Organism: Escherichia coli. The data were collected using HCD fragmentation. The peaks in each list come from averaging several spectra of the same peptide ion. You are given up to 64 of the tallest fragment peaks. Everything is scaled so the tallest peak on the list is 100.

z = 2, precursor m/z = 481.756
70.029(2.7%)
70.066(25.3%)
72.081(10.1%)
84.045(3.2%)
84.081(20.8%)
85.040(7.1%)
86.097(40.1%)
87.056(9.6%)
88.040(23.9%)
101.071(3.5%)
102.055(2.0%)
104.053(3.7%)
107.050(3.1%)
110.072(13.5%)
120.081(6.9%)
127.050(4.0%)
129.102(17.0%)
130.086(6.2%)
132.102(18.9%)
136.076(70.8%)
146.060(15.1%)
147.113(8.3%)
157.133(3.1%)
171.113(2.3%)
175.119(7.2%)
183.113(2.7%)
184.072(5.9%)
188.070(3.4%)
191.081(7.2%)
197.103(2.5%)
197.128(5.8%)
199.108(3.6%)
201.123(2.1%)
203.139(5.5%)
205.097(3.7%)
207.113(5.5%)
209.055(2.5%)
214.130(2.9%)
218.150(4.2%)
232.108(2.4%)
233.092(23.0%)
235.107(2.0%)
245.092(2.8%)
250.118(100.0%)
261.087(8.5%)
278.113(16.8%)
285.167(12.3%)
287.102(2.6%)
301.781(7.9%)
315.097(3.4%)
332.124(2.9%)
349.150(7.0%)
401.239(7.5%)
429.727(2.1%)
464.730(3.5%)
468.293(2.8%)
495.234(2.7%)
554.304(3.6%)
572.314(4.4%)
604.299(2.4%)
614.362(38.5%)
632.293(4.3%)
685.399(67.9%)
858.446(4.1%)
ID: NYAGRPTAL
Estimated confidence: very high
Competing matches: none found
Mods: none; Calculated mass: 961.4981 Da; Matched intensity: 62%; Cleavages seen: 5 of 8; Species: Escherichia coli
Peak identities: 250.12 = a2 | 136.08 = immonium Y | 685.40 = y7 | 86.10 = immonium L/I | 614.36 = y6 | 70.07 = immonium P | 132.10 = y1 | 278.11 = b2 | 285.17 = AGR internal | 87.06 = a1 | 261.09 = b2-NH3 | 401.24 = y4 | 349.15 = b3 | 207.11 = YA-CO internal | 203.14 = y2 | 199.11 = PT internal | 332.12 = b3-NH3 | 214.13 = GR internal | 171.11 = PT-CO internal | 235.11 = YA internal